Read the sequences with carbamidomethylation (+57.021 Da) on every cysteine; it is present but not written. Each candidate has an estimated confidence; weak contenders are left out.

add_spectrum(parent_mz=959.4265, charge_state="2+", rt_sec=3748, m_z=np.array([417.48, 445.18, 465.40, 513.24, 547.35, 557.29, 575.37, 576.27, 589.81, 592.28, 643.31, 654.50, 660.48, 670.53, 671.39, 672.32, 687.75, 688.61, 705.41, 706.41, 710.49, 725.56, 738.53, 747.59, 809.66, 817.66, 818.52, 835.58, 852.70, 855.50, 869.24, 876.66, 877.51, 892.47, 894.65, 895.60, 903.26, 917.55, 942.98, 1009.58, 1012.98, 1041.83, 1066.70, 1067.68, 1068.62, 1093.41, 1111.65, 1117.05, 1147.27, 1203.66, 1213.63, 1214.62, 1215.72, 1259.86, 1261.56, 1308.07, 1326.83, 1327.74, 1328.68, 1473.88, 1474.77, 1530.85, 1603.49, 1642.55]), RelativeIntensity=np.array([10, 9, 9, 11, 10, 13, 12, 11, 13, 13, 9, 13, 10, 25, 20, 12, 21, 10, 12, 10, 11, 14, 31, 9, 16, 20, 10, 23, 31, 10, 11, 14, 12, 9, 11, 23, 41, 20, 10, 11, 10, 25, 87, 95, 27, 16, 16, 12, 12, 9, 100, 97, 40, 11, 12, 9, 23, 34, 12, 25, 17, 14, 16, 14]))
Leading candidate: SNNEFIFGDFNEDELK (probable)
Chemical formula: C85H120N20O31
Theoretical neutral mass: 1916.8428 Da
Mass error: -2.3 ppm
Matched intensity: 39%
Bonds covered: 7 of 15
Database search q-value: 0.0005
Protein: Twenty-four, isoform B (tyf, Q9W4M7)
Organism: Drosophila melanogaster
Stretches of unproven order: S1-E4, N11-K16
Peaks accounted for: 417.48 is a_4+; 445.18 is b_4+; 575.37 is b_5-NH3+; 592.28 is b_5+; 705.41 is b_6+; 747.59 is y_6+; 835.58 is b_7-NH3+; 852.70 is b_7+; 876.66 is y_7-H2O+; 892.47 is b_8-NH3+; 894.65 is y_7+; 1009.58 is y_8+; 1066.70 is y_9+; 1213.63 is y_10+; 1214.62 is y_10+ iso1; 1326.83 is y_11+; 1473.88 is y_12+; 1474.77 is y_12+ iso1

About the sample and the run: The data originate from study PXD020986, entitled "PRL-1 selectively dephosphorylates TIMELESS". Taxon: Drosophila melanogaster. S2 cells transfected with kinases, tagged TIM/PER and PRL-1 or PRL-1 dsRNA; copper induction, MG132 and cycloheximide; immunoprecipitation, SDS-PAGE band excision, in-gel digestion; LTQ Orbitrap Elite phosphosite identification (Proteome Discoverer msf results). Sample details: strain: S2; material: cells, immunoprecipitated gel band. Digestion: trypsin. Instrument = LTQ Orbitrap Elite; fragmentation = CID. MS2 resolution: low (0.5 m/z tolerance).